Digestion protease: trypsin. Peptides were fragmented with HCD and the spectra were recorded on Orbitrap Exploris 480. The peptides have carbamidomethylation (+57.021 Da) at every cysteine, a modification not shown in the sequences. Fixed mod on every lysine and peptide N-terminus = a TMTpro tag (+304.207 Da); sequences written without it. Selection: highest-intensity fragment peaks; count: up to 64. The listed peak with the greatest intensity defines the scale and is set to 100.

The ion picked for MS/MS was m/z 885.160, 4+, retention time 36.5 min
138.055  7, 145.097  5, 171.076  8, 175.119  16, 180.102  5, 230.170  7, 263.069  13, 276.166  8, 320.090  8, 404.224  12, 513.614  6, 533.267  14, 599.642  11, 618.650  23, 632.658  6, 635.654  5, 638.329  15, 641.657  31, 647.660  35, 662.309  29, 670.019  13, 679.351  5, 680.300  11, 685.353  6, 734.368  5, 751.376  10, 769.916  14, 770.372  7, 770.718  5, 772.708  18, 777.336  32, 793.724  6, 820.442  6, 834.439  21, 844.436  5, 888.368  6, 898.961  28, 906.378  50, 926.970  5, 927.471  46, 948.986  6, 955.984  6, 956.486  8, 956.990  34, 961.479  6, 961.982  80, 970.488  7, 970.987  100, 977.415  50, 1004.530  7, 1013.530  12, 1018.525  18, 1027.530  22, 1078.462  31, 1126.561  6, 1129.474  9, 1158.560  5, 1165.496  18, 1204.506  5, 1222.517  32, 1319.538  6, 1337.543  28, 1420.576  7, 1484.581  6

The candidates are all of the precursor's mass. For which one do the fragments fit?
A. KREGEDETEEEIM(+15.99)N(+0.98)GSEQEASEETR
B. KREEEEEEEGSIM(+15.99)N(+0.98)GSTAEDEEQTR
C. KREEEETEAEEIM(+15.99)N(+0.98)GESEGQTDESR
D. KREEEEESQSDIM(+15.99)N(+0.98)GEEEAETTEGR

B. Ion types: b and y; matched: 14 for A, 27 for B, 2 for C and 3 for D.

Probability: 0.99
Explained peaks: 175.119 [y1+], 263.069 [internal M(+15.99)N(+0.98)], 276.166 [y2+], 320.090 [internal M(+15.99)N(+0.98)G], 404.224 [y3+], 513.614 [b7+++], 533.267 [y4+], 599.642 [b9+++], 618.650 [b10+++], 647.660 [b11+++], 662.309 [y5+], 685.353 [b12+++], 734.368 [b13+++], 769.916 [b7++], 772.708 [b14+++], 777.336 [y6+], 834.439 [b8++], 888.368 [y7-H2O+], 898.961 [b9++], 906.378 [y7+], 927.471 [b10++], 961.982 [b11-H2O++], 970.987 [b11++], 977.415 [y8+], 1018.525 [b12-H2O++], 1027.530 [b12++], 1078.462 [y9+], 1158.560 [b14++], 1165.496 [y10+], 1204.506 [y11-H2O+], 1222.517 [y11+], 1319.538 [y12-H2O+], 1337.543 [y12+], 1420.576 [y13-CH4SO+], 1484.581 [y13+]